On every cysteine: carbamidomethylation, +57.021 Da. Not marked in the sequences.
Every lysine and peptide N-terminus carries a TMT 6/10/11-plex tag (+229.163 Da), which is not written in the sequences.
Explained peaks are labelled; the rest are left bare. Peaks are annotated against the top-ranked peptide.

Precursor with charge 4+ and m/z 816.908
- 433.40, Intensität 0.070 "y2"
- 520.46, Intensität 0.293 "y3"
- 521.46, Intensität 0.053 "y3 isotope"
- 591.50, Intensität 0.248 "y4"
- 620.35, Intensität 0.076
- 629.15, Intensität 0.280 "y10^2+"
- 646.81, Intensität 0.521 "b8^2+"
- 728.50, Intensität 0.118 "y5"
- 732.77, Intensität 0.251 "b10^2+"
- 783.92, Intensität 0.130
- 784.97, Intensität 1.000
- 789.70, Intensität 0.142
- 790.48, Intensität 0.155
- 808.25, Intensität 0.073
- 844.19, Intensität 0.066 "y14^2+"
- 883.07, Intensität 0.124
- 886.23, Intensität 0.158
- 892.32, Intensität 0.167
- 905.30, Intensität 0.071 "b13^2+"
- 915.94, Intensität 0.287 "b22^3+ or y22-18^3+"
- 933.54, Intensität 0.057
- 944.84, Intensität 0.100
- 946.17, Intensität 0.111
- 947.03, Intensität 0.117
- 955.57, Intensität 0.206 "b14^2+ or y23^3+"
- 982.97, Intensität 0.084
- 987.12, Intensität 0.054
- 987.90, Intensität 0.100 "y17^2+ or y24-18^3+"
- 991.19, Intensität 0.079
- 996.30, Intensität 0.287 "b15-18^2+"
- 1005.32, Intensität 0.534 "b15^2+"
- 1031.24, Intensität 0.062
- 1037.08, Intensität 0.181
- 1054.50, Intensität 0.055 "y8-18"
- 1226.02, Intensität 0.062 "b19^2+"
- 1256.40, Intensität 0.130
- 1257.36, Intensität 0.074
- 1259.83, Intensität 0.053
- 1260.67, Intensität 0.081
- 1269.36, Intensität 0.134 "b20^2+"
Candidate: GNTESKTDGDDTETVPSEQSHASGK
Reliability: 0.90
Other possibilities: -
Formula: C125[13C]12H221N34[15N]3O54; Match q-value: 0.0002; Protein's organism: Homo sapiens; Residues whose order the peaks leave open: G1-D8, G9-D10, T12-E13, T14-V15, P16-Q19, G24-K25

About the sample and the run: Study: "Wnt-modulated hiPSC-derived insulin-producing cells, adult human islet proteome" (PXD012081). Material from Homo sapiens was analysed. Recorded for this sample: run type: fraction series; material: hiPSC-derived pancreatic endocrine cells and adult pancreatic islets (mixed in TMT pool); extract: basic pH reversed-phase peptide fraction. Enzymatic digestion was performed using trypsin. Acquisition: CID on Orbitrap Fusion. Fragment masses are of low resolution, good to about 0.5 m/z.